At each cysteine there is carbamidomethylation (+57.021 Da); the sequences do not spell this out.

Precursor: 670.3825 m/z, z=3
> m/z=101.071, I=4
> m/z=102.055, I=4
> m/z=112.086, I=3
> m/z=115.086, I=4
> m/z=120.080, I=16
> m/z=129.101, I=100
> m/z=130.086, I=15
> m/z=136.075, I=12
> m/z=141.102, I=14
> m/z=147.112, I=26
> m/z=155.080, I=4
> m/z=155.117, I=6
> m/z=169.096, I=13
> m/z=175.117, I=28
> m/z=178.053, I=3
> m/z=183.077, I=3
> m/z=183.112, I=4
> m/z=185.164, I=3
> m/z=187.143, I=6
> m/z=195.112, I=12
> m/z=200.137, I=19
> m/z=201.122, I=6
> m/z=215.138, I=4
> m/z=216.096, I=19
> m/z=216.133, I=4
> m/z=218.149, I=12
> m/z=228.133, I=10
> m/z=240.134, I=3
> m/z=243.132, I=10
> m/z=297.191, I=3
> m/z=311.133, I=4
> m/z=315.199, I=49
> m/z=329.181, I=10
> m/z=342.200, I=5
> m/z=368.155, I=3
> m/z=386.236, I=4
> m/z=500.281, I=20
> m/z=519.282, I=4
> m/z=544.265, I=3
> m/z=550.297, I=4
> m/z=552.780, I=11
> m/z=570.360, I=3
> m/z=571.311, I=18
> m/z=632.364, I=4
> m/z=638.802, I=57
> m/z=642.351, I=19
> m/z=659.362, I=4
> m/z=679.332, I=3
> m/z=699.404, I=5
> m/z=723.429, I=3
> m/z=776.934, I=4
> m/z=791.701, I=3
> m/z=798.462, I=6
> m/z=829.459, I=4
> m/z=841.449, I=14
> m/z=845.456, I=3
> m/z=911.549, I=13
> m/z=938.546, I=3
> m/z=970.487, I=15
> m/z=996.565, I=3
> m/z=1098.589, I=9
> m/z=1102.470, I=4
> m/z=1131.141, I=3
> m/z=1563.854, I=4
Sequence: KSQLIEVIKEAQAAGGAPAK
Probability correct: 99%
Alternative assignments: nothing close
Formula: C88H153N25O28 | Error: -3.0 ppm | Explained intensity: 56% | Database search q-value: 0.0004 | Protein match: Transcription termination factor Rho (rho, Q8CJR6) | Residues: 65-84 | Precursor neutral mass: 2008.126 Da | Residues the ladder does not order: K1-S2, Q3-L4, A11-Q12
Ion assignments: 101.07 [Imm-Q] | 102.06 [Imm-E] | 129.10 [y1-H2O] | 130.09 [y1-NH3] | 147.11 [y1] | 200.14 [y2-H2O] | 201.12 [y2-NH3] | 216.13 [b2] | 218.15 [y2] | 240.13 [int. APA] | 297.19 [y3-H2O] | 315.20 [y3] | 329.18 [int. SQL] | 342.20 [int. IEV] | 386.24 [y4] | 500.28 [y6] | 570.36 [b5] | 571.31 [y7] | 642.35 [y8] | 699.40 [b6] | 776.93 [y16^2] | 798.46 [b7] | 841.45 [y10] | 911.55 [b8] | 970.49 [y11] | 1098.59 [y12]

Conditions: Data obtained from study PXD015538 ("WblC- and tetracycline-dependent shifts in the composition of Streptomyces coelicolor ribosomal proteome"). Material from Streptomyces coelicolor A3(2) was analysed. Recorded for this sample: strain: A3(2); material: 70S ribosome fraction; genotype: wblC deletion mutant; treatment: tetracycline; dose: 0.25 µg/ml; time: 2 h. The protease here was trypsin. Fragmentation was carried out by HCD, with Q Exactive as the instrument.